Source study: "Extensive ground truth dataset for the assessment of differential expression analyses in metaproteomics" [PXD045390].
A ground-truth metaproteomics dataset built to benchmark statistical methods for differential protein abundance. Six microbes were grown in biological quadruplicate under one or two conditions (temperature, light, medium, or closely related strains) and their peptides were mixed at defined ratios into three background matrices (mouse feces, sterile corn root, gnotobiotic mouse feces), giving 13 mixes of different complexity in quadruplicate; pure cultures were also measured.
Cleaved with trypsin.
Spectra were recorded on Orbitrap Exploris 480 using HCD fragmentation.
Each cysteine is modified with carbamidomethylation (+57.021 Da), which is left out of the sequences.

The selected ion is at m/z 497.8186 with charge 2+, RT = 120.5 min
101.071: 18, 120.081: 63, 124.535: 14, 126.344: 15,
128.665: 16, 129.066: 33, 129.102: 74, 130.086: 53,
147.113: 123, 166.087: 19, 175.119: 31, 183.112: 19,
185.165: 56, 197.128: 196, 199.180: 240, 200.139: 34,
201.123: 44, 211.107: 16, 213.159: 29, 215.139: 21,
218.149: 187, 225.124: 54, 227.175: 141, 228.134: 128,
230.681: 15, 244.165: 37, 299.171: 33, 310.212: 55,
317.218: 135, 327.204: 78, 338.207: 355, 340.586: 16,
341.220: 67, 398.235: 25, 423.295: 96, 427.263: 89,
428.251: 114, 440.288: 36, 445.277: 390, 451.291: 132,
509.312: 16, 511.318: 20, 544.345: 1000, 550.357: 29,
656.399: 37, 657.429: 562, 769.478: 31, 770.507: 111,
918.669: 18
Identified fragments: [(147.113, "y1"), (218.149, "y2"), (317.218, "y3"), (445.277, "y4"), (544.345, "y5"), (657.429, "y6"), (770.507, "y7"), (225.124, "b2"), (338.207, "b3"), (451.291, "b4"), (550.357, "b5"), (129.102, "y1-H2O"), (130.086, "y1-NH3"), (200.139, "y2-H2O"), (201.123, "y2-NH3"), (427.263, "y4-H2O"), (428.251, "y4-NH3"), (197.128, "a2"), (310.212, "a3"), (423.295, "a4"), (185.165, "internal LV-CO"), (199.180, "internal IL-CO"), (213.159, "internal LV"), (227.175, "internal IL"), (228.134, "internal VQ"), (299.171, "internal QVA"), (327.204, "internal VQV"), (341.220, "internal LVQ"), (440.288, "internal LVQV"), (101.071, "immonium Q")]
Best candidate: [Gln->pyro-Glu]-QILLVQVAK [99%]
Formula: C47H83N11O12; Calculated mass: 993.6223 Da; Bonds covered: 7 of 8; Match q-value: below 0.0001; Measured neutral mass: 993.623 Da; Order not shown by the fragments: Q1-I2